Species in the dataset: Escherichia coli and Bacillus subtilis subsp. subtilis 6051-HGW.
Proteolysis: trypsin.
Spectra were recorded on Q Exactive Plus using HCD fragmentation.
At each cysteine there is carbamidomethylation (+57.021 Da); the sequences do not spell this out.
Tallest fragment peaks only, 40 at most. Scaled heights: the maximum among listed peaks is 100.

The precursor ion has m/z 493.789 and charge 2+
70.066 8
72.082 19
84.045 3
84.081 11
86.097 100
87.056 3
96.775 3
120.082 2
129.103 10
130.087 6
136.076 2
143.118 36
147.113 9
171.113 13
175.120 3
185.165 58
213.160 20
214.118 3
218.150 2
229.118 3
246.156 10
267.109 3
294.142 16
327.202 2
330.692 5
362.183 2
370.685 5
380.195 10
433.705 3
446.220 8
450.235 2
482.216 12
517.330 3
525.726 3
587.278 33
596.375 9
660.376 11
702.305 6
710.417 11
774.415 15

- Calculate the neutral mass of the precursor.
  It comes to 985.563 Da, via (m/z − 1.00728) × 2.

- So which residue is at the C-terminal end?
  Lysine, K.

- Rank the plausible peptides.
  * IVNPIM[+15.9949]GVK	99%

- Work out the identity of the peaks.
  m/z 147.11: y1
m/z 450.24: y4
m/z 660.38: y6
m/z 330.69: y6++
m/z 774.42: y7
m/z 213.16: b2
m/z 327.20: b3
m/z 129.10: y1-H2O
m/z 130.09: y1-NH3
m/z 596.38: y6-CH4SO
m/z 710.42: y7-CH4SO
m/z 185.17: a2
m/z 214.12: internal VN
m/z 70.07: P immonium
m/z 72.08: V immonium
m/z 84.08: K-NH3 immonium
m/z 86.10: L/I immonium
m/z 87.06: N immonium

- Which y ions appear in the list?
  y1, y4, y6 and y7.

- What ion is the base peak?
  mz=86.097; ion=L/I immonium; description=the immonium ion of leucine or isoleucine